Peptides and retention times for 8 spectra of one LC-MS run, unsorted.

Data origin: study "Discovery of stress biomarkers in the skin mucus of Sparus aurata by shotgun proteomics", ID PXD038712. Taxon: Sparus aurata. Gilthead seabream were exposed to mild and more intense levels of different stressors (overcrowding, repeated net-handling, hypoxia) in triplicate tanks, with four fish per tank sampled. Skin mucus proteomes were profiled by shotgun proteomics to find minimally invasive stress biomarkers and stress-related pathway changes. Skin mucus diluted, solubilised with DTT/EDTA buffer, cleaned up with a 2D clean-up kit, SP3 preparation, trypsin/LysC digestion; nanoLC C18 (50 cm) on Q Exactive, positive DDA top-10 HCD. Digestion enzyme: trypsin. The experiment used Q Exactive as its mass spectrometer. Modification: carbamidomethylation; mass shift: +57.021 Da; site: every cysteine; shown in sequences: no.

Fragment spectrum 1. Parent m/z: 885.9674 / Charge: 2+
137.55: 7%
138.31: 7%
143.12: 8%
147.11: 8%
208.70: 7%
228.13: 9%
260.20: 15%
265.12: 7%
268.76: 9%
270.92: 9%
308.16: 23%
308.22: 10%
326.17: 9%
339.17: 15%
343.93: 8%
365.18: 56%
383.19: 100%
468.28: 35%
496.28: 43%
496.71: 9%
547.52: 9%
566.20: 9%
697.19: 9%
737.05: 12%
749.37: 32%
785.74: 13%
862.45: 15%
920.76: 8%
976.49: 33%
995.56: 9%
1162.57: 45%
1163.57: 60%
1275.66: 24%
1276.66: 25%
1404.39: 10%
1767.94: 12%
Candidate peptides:
1. [Gln->pyro-Glu]-QITGLLWNLSSADELK, 99%
Labelled peaks:
ion	m/z
b4	383.19
y10 M+1	1163.57
b4-H2O	365.18
y10	1162.57
b5	496.28
a5	468.28
y9	976.49
y7	749.37
y11 M+1	1276.66
y11	1275.66
b3-H2O	308.16
y8	862.45
y2	260.20
b3	326.17
internal NL	228.13
y1	147.11
RT (min): 149.5

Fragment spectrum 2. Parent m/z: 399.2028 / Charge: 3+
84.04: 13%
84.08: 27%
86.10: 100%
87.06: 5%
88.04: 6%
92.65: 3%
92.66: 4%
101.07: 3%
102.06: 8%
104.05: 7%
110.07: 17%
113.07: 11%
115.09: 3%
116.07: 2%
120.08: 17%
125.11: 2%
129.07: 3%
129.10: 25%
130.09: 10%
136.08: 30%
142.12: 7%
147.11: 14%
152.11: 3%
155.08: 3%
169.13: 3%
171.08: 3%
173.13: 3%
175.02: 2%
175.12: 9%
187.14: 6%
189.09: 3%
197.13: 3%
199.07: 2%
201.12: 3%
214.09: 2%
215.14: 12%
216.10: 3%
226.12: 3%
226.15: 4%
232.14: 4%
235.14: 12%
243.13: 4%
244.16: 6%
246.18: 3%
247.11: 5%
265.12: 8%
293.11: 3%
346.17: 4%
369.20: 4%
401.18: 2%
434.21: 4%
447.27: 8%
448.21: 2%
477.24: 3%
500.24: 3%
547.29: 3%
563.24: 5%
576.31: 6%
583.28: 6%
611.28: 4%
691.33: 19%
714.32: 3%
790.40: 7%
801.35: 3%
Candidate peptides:
1. IEYVDESGRK, 99%
Labelled peaks:
ion	m/z
imm. L/I	86.10
imm. Y	136.08
imm. K-NH3	84.08
y1-H2O	129.10
y6	691.33
y1	147.11
imm. E-H2O	84.04
a2	215.14
y1-NH3	130.09
imm. E	102.06
internal EY-CO	265.12
y4	447.27
y7	790.40
imm. D	88.04
y5	576.31
b2	243.13
y6++	346.17
y8++	477.24
internal EY	293.11
RT (min): 21.0

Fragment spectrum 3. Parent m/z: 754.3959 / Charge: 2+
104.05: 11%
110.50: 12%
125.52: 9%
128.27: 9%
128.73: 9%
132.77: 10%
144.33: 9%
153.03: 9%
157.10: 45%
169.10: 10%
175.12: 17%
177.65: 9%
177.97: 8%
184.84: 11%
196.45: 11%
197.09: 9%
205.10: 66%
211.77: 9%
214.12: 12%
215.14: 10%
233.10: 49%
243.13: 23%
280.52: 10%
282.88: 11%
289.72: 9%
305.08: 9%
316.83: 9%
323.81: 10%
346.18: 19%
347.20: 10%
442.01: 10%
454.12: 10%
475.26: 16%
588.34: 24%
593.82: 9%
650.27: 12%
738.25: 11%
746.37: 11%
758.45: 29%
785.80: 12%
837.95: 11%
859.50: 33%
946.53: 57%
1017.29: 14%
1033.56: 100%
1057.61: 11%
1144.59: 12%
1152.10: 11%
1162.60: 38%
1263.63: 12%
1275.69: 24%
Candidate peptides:
1. TMLESSTGLIQTAR, 99%
Labelled peaks:
ion	m/z
y10	1033.56
a2	205.10
y9	946.53
b2	233.10
y11	1162.60
y8	859.50
y7	758.45
y12	1275.69
y5	588.34
internal LE	243.13
b3	346.18
y1	175.12
y4	475.26
y11-H2O	1144.59
imm. M	104.05
y3	347.20
internal LE-CO	215.14
RT (min): 72.4

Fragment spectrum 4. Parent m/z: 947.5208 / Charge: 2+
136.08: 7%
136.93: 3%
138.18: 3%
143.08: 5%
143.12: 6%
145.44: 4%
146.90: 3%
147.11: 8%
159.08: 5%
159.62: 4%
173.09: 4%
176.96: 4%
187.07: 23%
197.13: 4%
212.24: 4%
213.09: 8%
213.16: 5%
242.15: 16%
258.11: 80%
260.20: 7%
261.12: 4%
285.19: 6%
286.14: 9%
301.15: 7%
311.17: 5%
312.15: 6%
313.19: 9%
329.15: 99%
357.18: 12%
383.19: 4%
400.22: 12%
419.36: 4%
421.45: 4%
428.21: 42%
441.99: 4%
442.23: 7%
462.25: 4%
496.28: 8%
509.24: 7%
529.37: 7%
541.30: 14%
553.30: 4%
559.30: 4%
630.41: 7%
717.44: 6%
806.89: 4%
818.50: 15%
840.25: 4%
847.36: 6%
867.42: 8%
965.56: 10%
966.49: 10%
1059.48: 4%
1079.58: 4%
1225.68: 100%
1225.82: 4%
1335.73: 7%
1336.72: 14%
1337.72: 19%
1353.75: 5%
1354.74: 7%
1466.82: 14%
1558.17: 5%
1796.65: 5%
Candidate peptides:
1. DAAAVLQPYFTSTGLVIK, 99%
Labelled peaks:
ion	m/z
y11	1225.68
b4	329.15
b3	258.11
b5	428.21
b2	187.07
y12-NH3 M+1	1337.72
internal LQ	242.15
y8	818.50
y12-NH3	1336.72
b6	541.30
y13	1466.82
a5	400.22
y9	965.56
internal AAAV	313.19
y1	147.11
y2	260.20
internal PYFT	509.24
y6	630.41
imm. Y	136.08
y5	529.37
y12 M+1	1354.74
y12-H2O	1335.73
a4	301.15
y7	717.44
y12	1353.75
internal VL	213.16
a2	159.08
internal AA	143.08
internal PY	261.12
RT (min): 141.0

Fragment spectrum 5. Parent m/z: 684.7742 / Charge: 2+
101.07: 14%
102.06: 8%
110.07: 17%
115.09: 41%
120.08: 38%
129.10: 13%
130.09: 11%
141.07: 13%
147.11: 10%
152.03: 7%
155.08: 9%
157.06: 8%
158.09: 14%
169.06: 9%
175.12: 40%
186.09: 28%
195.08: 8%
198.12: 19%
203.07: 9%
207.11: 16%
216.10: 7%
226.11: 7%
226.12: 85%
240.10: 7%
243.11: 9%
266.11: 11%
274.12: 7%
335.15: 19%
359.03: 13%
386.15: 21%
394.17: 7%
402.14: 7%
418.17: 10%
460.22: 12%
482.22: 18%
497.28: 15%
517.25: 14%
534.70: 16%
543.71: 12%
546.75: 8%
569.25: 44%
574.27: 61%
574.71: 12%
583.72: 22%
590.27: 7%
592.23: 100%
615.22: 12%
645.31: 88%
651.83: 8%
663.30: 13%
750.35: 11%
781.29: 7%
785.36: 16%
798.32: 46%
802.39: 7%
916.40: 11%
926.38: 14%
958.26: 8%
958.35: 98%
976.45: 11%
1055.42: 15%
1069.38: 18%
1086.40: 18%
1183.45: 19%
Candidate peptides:
1. ANPQCNDSFCR, 99%
Labelled peaks:
ion	m/z
y9++	592.23
y7	958.35
internal PQ	226.12
y6	798.32
y4	569.25
y1	175.12
imm. F	120.08
b2	186.09
y9-NH3++	583.72
internal PQC	386.15
internal PQ-CO	198.12
y9	1183.45
y2	335.15
y8-NH3	1069.38
y8	1086.40
y3	482.22
y8-H2O++	534.70
a2	158.09
imm. Q	101.07
y8++	543.71
internal PQCND	615.22
b3-NH3	266.11
internal DS	203.07
b2-NH3	169.06
b4-NH3	394.17
y6-NH3	781.29
RT (min): 22.3

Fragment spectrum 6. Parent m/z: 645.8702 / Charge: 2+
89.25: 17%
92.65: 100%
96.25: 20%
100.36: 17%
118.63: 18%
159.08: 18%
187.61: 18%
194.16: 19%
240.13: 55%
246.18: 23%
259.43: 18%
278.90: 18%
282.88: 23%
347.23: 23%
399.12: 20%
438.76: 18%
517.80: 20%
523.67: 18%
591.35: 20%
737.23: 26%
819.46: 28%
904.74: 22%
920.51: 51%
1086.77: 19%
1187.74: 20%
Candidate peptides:
1. GTVLTLDMLTVK, 99%
Labelled peaks:
ion	m/z
b3-H2O	240.13
y8	920.51
y7	819.46
y2	246.18
y3	347.23
y5	591.35
b2	159.08
RT (min): 114.6

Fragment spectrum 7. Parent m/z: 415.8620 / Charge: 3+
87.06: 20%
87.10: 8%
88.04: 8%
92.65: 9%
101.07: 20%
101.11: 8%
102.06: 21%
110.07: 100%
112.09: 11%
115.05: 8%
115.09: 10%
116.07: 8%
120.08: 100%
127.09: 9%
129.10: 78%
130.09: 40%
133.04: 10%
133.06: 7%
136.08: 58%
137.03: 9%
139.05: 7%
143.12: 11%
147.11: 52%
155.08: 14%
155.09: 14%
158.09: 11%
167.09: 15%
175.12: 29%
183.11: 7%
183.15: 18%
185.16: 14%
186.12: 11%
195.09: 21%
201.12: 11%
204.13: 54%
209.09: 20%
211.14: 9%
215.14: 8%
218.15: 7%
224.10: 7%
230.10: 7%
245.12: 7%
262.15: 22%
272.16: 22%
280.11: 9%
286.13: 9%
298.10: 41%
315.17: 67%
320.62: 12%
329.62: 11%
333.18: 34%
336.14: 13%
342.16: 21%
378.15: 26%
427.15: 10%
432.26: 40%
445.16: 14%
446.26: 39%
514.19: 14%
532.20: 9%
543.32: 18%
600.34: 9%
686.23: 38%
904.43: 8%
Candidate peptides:
1. HCFSNGPIEGK, 99%
Labelled peaks:
ion	m/z
imm. H	110.07
imm. F	120.08
y1-H2O	129.10
y3-H2O	315.17
y2	204.13
y1	147.11
b2	298.10
y1-NH3	130.09
y4	446.26
b6-NH3	686.23
y3	333.18
y5++	272.16
imm. E	102.06
imm. N	87.06
y5	543.32
internal PI-CO	183.15
y3++	167.09
b4-H2O	514.19
b3	445.16
internal GP	155.08
y2-H2O	186.12
b3-H2O	427.15
imm. C(cam)	133.04
y6	600.34
internal PI	211.14
b4	532.20
internal GP-CO	127.09
imm. K	101.11
RT (min): 22.1

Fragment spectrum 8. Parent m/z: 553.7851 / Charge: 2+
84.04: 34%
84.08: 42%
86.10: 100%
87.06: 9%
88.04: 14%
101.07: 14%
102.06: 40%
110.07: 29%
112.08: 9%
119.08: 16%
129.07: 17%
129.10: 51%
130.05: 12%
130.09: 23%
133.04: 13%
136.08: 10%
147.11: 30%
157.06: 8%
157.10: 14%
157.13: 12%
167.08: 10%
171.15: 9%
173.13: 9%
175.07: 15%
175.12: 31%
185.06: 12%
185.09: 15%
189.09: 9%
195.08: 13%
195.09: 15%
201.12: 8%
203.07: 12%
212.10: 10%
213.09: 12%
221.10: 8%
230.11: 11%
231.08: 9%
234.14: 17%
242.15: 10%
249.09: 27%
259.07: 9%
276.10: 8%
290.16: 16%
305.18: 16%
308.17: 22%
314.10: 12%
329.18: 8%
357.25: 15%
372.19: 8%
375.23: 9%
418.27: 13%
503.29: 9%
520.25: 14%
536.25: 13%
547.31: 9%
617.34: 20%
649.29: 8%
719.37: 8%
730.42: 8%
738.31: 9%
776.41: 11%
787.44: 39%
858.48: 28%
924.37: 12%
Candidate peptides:
1. M[Oxidation]TAGLNQTVR, 99%
Labelled peaks:
ion	m/z
imm. L/I	86.10
y7	787.44
imm. Q-NH3	84.04
y1	175.12
y8	858.48
b2	249.09
y5	617.34
b2-CH4SO	185.09
imm. Q	101.07
internal TAG	230.11
internal TAG-H2O	212.10
internal AGL	242.15
y3	375.23
imm. N	87.06
b2-H2O	231.08
y4	503.29
internal QTV	329.18
y6	730.42
a2	221.10
RT (min): 22.2